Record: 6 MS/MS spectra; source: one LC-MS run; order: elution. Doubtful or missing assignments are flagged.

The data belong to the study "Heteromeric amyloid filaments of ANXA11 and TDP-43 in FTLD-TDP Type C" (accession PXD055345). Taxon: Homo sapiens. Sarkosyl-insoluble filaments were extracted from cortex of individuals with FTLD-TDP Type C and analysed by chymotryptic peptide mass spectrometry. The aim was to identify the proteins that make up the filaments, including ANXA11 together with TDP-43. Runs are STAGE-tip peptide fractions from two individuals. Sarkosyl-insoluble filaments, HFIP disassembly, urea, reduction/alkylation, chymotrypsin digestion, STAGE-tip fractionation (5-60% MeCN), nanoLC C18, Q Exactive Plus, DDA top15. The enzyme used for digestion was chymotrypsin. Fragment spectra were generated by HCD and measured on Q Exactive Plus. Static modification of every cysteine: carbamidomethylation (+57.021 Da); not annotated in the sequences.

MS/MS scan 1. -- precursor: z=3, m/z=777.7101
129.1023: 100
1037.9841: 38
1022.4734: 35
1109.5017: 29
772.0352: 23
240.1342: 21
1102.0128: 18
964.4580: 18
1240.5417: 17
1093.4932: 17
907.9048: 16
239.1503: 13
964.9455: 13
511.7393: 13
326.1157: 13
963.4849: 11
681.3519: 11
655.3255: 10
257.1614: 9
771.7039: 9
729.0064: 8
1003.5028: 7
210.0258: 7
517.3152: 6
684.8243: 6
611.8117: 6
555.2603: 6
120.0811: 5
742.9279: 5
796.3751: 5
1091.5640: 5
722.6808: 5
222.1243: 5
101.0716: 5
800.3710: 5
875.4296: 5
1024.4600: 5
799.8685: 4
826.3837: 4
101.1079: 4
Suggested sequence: KQFLSETEKMSPEDRAKCF (confident)
Formula: C100H159N27O33S2 | Share of listed intensity explained: 71% | Measured neutral mass: 2330.108 Da
Matched peaks:
y17(2+) 1037.9841
y8 1022.4734
y9 1109.5017
prec-NH3(3+) 772.0352
b2-NH3 240.1342
y18(2+) 1102.0128
y16(2+) 964.4580
y10 1240.5417
y18-NH3(2+) 1093.4932
y15(2+) 907.9048
b2-H2O 239.1503
y8(2+) 511.7393
y2 326.1157
b8 963.4849
y5 681.3519
b11(2+) 655.3255
b2 257.1614
prec-H2O(3+) 771.7039
b17(2+) 1003.5028
b4 517.3152
y11(2+) 684.8243
b10(2+) 611.8117
y9(2+) 555.2603
b2-H2O(2+) 120.0811
y6 796.3751
b9 1091.5640
Q immonium 101.0716
y13(2+) M+1 800.3710
y13(2+) 799.8685
a1 101.1079

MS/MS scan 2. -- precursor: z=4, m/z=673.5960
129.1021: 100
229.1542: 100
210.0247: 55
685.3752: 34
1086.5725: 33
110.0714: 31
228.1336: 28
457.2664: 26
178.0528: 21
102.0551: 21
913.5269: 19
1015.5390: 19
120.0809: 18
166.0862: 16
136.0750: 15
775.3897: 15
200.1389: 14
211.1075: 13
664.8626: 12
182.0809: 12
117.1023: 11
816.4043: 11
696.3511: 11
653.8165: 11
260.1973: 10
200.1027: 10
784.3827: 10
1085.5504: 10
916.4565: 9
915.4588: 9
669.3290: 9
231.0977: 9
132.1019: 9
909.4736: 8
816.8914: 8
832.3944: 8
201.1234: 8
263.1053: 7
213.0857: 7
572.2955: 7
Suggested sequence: VQKMETKTESSGIETEPTVHHLPL (tentative)
Measured neutral mass: 2690.355 Da
Matched peaks:
y2 229.1542
internal PTVHHL 685.3752
H immonium 110.0714
b2 228.1336
y8(2+) 457.2664
E immonium 102.0551
y8 913.5269
a2 200.1389
b2-NH3 211.1075
b15-H2O(2+) 816.4043
b12(2+) 653.8165
y1 132.1019
b15-NH3(2+) 816.8914
internal PTVHH 572.2955

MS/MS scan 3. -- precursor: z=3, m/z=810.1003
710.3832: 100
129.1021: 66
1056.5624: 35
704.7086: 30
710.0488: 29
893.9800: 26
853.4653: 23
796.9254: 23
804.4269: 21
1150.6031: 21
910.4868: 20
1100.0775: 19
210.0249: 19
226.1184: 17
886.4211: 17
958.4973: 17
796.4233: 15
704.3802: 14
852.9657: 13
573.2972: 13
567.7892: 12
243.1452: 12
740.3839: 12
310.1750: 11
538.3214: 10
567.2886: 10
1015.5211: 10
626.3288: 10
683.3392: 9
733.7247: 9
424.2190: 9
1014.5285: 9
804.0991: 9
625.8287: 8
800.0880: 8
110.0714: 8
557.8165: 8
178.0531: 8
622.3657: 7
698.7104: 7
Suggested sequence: KTSPVEGLSGNPADLEKRRQVF (fairly confident)
Formula: C105H174N32O34 | Share of listed intensity explained: 27% | Measured neutral mass: 2427.279 Da
Matched peaks:
y19(2+) 1056.5624
y19(3+) 704.7086
y16(2+) 893.9800
prec-NH3(3+) 804.4269
y21(2+) 1150.6031
y20(2+) 1100.0775
y17(2+) 958.4973
y8(2+) 538.3214
y20(3+) 733.7247
prec-H2O(3+) 804.0991

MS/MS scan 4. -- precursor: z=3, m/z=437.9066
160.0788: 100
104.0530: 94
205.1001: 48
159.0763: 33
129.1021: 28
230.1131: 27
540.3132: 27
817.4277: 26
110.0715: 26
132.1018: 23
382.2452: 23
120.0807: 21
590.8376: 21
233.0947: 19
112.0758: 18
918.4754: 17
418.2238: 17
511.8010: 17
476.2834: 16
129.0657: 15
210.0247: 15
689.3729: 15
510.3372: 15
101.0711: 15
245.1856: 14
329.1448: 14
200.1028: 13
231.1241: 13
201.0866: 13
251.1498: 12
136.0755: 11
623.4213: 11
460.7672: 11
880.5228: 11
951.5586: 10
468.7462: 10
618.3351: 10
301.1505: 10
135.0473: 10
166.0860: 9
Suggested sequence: MTGAAEQIKHIL (confident)
Formula: C57H98N16O17S | Share of listed intensity explained: 61% | Measured neutral mass: 1310.698 Da
Matched peaks:
M immonium 104.0530
a2 205.1001
internal TG 159.0763
internal TGA 230.1131
y10(2+) 540.3132
H immonium 110.0715
y1 132.1018
y3 382.2452
y11(2+) 590.8376
b2 233.0947
y9(2+) 511.8010
y8(2+) 476.2834
internal GA 129.0657
y4 510.3372
Q immonium 101.0711
y2 245.1856
internal AEQ 329.1448
internal GAA 200.1028
internal AE 201.0866
internal HI 251.1498
y5 623.4213
y7 880.5228
y8 951.5586
internal TGAA 301.1505

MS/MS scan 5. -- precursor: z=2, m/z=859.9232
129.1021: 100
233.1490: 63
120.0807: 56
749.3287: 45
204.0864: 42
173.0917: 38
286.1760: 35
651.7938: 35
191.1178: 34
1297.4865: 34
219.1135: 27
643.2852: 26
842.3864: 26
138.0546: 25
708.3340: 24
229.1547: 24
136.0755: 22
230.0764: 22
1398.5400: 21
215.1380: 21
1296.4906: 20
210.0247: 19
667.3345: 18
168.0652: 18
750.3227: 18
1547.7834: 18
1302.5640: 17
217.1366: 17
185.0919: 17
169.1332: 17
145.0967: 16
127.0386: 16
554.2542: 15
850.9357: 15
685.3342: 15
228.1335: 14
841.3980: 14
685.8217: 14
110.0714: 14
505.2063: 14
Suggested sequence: LMKNM(ox)DPLNDNIATL (leaning); else LM(ox)KNMDPLNDNIATL (doubtful)
Measured neutral mass: 1717.832 Da
Matched peaks for the first candidate:
y2 233.1490
b6 749.3287
y3-H2O 286.1760
b11(2+) 651.7938
b11-NH3(2+) 643.2852
b12(2+) 708.3340
y2-H2O 215.1380
internal PLNDNI 667.3345
a2 217.1366
internal PLNDN 554.2542
b6-CH4SO 685.3342
internal KNM(ox)D 505.2063

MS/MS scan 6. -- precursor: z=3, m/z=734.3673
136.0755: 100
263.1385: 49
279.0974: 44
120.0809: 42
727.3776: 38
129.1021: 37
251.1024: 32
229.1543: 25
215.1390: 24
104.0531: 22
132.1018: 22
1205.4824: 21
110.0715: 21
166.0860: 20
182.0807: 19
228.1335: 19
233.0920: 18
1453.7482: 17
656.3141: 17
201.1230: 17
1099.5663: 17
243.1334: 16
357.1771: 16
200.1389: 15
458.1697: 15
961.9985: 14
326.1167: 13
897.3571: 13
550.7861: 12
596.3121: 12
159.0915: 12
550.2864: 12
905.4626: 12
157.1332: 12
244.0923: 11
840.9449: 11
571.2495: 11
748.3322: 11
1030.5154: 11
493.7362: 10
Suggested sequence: YDLENLPASKDSIVHQAGML (fairly confident)
Formula: C96H153N25O32S | Share of listed intensity explained: 60% | Measured neutral mass: 2200.080 Da
Matched peaks:
Y immonium 136.0755
y2 263.1385
b2 279.0974
y14(2+) 727.3776
a2 251.1024
internal LE-CO 215.1390
M immonium 104.0531
y1 132.1018
H immonium 110.0715
internal NL 228.1335
y14 1453.7482
y6 656.3141
internal SI 201.1230
internal LE 243.1334
internal LEN 357.1771
internal NL-CO 200.1389
y18(2+) 961.9985
y17(2+) 905.4626
internal EN 244.0923
y16(2+) 840.9449